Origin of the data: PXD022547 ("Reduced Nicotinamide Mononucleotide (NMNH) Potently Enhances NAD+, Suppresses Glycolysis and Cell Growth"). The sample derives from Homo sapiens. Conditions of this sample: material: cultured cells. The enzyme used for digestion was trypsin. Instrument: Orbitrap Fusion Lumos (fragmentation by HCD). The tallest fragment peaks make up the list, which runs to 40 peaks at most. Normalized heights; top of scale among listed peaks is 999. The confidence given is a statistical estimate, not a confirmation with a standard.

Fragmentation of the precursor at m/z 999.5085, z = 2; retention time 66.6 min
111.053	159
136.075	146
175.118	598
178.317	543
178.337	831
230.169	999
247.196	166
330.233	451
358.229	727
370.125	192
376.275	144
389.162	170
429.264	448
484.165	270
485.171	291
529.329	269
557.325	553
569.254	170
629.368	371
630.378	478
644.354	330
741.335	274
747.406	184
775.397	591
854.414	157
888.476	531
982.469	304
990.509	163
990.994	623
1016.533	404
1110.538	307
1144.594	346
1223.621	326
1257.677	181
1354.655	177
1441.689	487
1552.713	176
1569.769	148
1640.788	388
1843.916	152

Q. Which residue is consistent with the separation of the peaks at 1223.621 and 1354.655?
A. The interval measures 131.034 and matches methionine (M), residue mass 131.040.

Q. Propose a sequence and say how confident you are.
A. [+229.1629]-QAQSMIQQLATYC[+57.0215]AR - almost certain

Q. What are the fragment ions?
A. whole tag = 230.17, b_1+ = 358.23, precursor-NH3++ = 990.99, y_1+ = 175.12, b_5+ = 775.40, b_3+ = 557.33, b_6+ = 888.48, y_12+ = 1441.69, a_1+ = 330.23, b_2+ = 429.26, b_7+ = 1016.53, y_14+ = 1640.79, b_8+ = 1144.59, b_4+ = 644.35, y_10+ = 1223.62, y_9+ = 1110.54, y_8+ = 982.47, y_6+ = 741.34, a_3+ = 529.33, b_9+ = 1257.68, y_11+ = 1354.66, y_13-NH3+ = 1552.71, y_3-NH3+ = 389.16, y_4+ = 569.25, precursor-H2O++ = 990.51, y_7+ = 854.41, y_13+ = 1569.77, imm(Y) = 136.08